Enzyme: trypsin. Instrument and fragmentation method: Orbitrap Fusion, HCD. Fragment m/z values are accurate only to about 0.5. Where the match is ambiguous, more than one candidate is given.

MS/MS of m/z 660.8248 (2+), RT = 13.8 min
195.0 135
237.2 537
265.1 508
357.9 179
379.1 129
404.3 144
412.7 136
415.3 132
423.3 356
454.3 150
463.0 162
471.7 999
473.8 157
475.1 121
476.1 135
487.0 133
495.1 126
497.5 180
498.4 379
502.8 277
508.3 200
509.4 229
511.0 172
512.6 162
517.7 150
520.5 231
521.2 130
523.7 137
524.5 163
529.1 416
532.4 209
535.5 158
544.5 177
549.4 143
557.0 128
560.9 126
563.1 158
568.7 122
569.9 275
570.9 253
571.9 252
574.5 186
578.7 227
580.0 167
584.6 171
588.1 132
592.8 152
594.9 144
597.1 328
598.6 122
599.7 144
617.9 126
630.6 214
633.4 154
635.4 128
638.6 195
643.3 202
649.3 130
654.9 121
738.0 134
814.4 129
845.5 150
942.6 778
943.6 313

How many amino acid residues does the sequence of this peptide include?
It has 12 residues.

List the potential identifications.
TYNPPVKGDSDK - good, 95%

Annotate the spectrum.
a(2) (237.2); b(2) (265.1); b(3) (379.1); y(8) 2+ (423.3); y(9) 2+ (471.7); b(4) (476.1); y(5) (521.2); y(10) 2+ (529.1); y(6) (649.3); y(8) (845.5); y(9) (942.6); y(9) M+1 (943.6)

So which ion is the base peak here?
m/z 471.7 is y(9) 2+: the last 9 residues (PPVKGDSDK), charge 2+.

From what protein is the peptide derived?
Acetolactate synthase (KEC54_27820, A0AAX3WHF4), residues 184 to 195 (other genes whose proteins hold it: 1).

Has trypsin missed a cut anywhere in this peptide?
1 in total, after K7.